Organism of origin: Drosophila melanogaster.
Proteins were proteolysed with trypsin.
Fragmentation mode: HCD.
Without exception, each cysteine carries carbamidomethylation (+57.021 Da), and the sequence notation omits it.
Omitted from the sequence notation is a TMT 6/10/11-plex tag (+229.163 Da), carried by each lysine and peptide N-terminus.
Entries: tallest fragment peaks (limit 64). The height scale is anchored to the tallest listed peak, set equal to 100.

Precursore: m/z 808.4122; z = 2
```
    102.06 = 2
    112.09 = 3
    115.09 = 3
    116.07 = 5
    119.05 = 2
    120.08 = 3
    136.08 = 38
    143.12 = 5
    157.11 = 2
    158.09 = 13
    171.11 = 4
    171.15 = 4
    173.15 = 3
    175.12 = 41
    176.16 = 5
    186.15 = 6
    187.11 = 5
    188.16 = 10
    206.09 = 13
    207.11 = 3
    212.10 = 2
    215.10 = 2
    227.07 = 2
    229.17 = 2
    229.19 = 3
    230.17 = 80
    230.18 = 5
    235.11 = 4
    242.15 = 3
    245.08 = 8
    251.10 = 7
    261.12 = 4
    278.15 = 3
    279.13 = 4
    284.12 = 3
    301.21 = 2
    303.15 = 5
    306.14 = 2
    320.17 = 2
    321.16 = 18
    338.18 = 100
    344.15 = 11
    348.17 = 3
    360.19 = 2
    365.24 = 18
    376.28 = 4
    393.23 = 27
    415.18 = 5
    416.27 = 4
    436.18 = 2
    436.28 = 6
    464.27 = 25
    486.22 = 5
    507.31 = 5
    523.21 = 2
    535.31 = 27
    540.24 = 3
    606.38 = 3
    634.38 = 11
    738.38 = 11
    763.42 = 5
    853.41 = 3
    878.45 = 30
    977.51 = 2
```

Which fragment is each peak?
{"175.12": "y1 +R", "338.18": "y2 +Y", "540.24": "y4 +SD", "738.38": "y6 +VV", "853.41": "y7 +D", "393.23": "b1 +Y", "464.27": "b2 +A", "535.31": "b3 +A", "634.38": "b4 +V", "763.42": "b5 +E", "878.45": "b6 +D", "977.51": "b7 +V", "157.11": "y1-H2O", "158.09": "y1-NH3", "320.17": "y2-H2O", "321.16": "y2-NH3", "436.18": "y3-NH3", "523.21": "y4-NH3", "365.24": "a1", "436.28": "a2", "507.31": "a3", "606.38": "a4", "143.12": "int(AV-CO)", "171.11": "int(AV)", "187.11": "int(VS)", "215.10": "int(DV)", "227.07": "int(ED-H2O)", "242.15": "int(AAV)", "245.08": "int(ED)", "344.15": "int(VED)", "415.18": "int(AVED)", "102.06": "E immonium", "112.09": "R-NH3 immonium", "136.08": "Y immonium", "230.17": "intact tag"}

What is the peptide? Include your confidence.
YAAVEDVVSDYR
Chance of being right: 0.99
Competing matches: -

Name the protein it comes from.
FI03643p (polybromo-RA, B7FNJ0), residues 597 to 608 (not unique: other genes encoding it, 1).